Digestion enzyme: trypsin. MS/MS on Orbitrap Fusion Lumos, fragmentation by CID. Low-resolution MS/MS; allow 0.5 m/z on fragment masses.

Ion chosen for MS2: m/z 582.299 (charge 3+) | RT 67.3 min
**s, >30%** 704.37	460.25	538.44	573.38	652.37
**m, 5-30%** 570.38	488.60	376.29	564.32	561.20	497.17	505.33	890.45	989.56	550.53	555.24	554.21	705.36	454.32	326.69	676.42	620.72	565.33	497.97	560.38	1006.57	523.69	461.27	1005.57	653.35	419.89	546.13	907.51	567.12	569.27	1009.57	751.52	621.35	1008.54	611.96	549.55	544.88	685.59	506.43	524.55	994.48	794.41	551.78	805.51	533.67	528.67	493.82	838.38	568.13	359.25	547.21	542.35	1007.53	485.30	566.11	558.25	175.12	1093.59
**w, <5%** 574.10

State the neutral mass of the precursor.
Subtract 1.00728 from the m/z and multiply the result by 3: 1743.875 Da.

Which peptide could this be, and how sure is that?
(+229.16)-SSQDM(+15.99)LSVM(+15.99)EK(+229.16)
Probability: 99%
Alternatives: none close

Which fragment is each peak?
505.33 (y2); 652.37 (y3); 326.69 (y3^2+); 751.52 (y4); 838.38 (y5); 419.89 (y5^2+); 794.41 (b5); 907.51 (b6); 454.32 (b6^2+); 994.48 (b7); 1093.59 (b8); 620.72 (b9^2+); 685.59 (b10^2+); 359.25 (y1-NH3); 538.44 (b8-H2O^2+); 611.96 (b9-H2O^2+); 676.42 (b10-H2O^2+); 376.29 (y1 or a2); 506.43 (y2 M+1); 653.35 (y3 M+1)